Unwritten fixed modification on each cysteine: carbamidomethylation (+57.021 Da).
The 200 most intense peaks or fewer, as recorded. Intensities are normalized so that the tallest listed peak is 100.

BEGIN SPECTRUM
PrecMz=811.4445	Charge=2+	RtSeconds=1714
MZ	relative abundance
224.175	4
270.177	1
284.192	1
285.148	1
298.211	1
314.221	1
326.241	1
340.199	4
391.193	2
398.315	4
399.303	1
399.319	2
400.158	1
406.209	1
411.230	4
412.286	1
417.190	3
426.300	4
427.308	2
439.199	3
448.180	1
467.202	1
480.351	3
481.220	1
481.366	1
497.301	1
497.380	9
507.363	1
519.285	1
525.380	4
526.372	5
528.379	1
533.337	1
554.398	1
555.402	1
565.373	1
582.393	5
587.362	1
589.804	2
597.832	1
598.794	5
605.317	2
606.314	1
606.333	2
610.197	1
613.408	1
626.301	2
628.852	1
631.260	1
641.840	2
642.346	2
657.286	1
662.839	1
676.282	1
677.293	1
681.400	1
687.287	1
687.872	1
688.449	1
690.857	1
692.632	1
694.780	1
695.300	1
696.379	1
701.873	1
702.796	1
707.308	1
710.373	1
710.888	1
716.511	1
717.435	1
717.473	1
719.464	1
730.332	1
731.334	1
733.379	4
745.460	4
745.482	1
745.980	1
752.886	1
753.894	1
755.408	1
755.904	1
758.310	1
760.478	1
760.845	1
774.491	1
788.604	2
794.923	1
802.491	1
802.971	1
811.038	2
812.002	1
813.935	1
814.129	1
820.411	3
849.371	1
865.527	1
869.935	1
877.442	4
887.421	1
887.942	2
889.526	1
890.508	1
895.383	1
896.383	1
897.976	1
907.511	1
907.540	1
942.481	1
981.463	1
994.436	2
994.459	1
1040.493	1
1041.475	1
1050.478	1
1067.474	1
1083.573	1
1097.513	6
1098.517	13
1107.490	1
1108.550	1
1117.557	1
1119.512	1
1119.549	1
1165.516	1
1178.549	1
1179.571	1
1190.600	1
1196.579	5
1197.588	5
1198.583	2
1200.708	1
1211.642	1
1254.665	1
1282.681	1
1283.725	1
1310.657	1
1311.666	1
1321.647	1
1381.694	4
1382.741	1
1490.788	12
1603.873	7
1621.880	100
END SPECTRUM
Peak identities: 340.20 -> y3+, 411.23 -> y4+, 605.32 -> y6+, 733.38 -> y7+, 820.41 -> y8+, 877.44 -> y9+, 1040.49 -> y10+, 1097.51 -> y11+, 1196.58 -> y12+, 598.79 -> y12++, 690.86 -> y14++, 426.30 -> b4+, 525.38 -> b5+, 582.39 -> b6+, 745.46 -> b7+, 802.49 -> b8+, 889.53 -> b9+, 1211.64 -> b12+, 606.33 -> b12++, 1282.68 -> b13+, 641.84 -> b13++, 710.37 -> b14++, 1490.79 -> b15+, 1178.55 -> y12-H2O+, 1179.57 -> y12-NH3+, 224.18 -> b2-H2O+, 507.36 -> b5-H2O+, 565.37 -> b6-NH3+, 701.87 -> b14-NH3++, 398.32 -> a4+, 497.38 -> a5+, 774.49 -> a8+, 1621.88 -> precursor+, 298.21 -> internal-IAI, 399.32 -> a4+ iso1, 642.35 -> b13++ iso1, 1197.59 -> y12+ iso1, 1198.58 -> y12+ iso2
Suggested sequence: KIAIVGYGSQGHAHAL 0.99
Chemical formula: C73H116N22O20
Explained intensity: 61%
Bond coverage: 12 of 15
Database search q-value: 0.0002
Organism: Caulobacter vibrioides
Observed mass: 1620.874 Da
Cleavage: one end was not made by the enzyme

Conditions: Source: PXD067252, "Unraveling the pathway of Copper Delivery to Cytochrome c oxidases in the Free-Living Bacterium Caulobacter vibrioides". Sample organism: Caulobacter vibrioides NA1000. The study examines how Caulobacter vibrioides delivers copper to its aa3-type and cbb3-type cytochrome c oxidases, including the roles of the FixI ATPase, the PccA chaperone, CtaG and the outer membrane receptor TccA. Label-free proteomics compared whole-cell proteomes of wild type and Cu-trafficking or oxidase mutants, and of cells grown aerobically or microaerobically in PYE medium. For digestion, trypsin was used. Measured on timsTOF Pro.